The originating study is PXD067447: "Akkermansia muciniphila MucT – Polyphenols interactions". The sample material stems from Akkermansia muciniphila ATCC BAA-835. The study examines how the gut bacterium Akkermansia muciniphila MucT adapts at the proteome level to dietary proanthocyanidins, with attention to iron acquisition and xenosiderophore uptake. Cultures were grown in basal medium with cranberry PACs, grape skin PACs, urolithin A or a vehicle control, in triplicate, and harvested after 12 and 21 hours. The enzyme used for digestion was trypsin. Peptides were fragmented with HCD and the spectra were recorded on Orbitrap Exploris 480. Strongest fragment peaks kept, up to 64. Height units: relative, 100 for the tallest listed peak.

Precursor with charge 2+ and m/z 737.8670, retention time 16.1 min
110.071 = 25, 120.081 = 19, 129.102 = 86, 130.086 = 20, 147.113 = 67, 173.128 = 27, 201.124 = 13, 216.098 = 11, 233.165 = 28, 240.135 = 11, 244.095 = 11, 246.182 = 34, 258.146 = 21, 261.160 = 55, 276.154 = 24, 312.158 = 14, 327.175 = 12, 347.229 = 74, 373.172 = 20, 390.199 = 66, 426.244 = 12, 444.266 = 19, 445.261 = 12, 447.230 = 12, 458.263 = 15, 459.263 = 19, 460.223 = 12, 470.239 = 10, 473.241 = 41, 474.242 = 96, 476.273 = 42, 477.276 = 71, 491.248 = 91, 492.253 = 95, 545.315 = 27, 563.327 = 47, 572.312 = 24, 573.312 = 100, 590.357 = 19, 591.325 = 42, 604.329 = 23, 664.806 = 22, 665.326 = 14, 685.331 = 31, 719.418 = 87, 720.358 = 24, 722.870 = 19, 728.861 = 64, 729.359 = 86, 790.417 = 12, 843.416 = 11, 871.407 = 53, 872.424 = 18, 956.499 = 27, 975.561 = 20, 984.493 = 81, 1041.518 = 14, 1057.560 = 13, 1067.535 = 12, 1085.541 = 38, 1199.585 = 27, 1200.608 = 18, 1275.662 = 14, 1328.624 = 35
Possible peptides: {"SPERSQWLTNEK": "99%"}
PTMs: none; Formula: C63H99N19O22; Error: -1.2 ppm; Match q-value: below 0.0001; Source protein: Riboflavin biosynthesis protein RibD (Amuc_0813, B2UQB1); Organism: Akkermansia muciniphila; Observed mass: 1473.719 Da
Explained peaks:
491.25	y4
129.10	y1-H2O
729.36	p-NH3(2+)
984.49	b8
147.11	y1
390.20	y3
728.86	p-H2O(2+)
871.41	b7
473.24	y4-H2O
1085.54	b9
1328.62	b11
685.33	b6
956.50	a8
1199.59	b10
276.15	y2
604.33	y5
664.81	b11(2+)
258.15	y2-H2O
373.17	y3-NH3
130.09	y1-NH3
1067.54	b9-H2O
790.42	y6
843.42	a7
470.24	b4